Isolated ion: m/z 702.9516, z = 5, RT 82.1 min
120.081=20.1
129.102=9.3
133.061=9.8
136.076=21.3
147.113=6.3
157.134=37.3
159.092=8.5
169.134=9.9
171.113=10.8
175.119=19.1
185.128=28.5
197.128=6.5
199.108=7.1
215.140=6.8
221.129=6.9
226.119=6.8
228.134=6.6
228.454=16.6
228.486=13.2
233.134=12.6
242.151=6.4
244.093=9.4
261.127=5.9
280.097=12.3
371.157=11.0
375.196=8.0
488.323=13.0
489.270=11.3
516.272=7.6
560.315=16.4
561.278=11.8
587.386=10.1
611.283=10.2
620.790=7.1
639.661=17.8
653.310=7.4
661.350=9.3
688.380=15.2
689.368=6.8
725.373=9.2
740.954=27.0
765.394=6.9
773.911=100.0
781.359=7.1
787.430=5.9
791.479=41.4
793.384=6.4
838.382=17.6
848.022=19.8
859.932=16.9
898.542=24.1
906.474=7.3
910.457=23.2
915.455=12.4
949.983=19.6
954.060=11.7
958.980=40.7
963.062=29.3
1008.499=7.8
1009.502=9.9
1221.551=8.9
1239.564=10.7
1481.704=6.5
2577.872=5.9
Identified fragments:
- y1 +R, 175.119
- y10^2, 661.350
- y11^2 +Q, 725.373
- y12^2 +P, 773.911
- y12^3, 516.272
- y14^2 +GD, 859.932
- y15^2 +T, 910.457
- y16^2 +P, 958.980
- y16^3, 639.661
- b2 +LA, 185.128
- b7, 793.384
- b8 +I, 906.474
- b11 +MDS, 1239.564
- b13 +LE, 1481.704
- y12-17^2, 765.394
- y16-18^2, 949.983
- b11-18, 1221.551
- b11-18^2, 611.283
- a2, 157.134
- int. PT-28, 171.113
- int. LT-18, 197.128
- int. PT, 199.108
- int. LT, 215.140
- int. PQ, 226.119
- int. QD, 244.093
- int. PTGD, 371.157
- immonium Y, 136.076
Peptide: LAQDDLHIMDSLELPTGDPQYLTELAHYRR [0.90]
Modified residues: none; Mass error: -0.9 ppm; Backbone bonds with an ion: 12 of 29; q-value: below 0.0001; Neutral mass: 3509.722 Da; Order taken from the database: L1-A2, Q3-H7, M9-S11, L12-E13, G17-D18, Y21-R29

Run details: The sample derives from Homo sapiens. The sample: strain: HEK-293T; material: nuclear extract; extract: mNeonGreen-Trap immunoprecipitation. Peptides were generated by digestion with trypsin. Fragmentation: HCD; instrument: Orbitrap Exploris 480.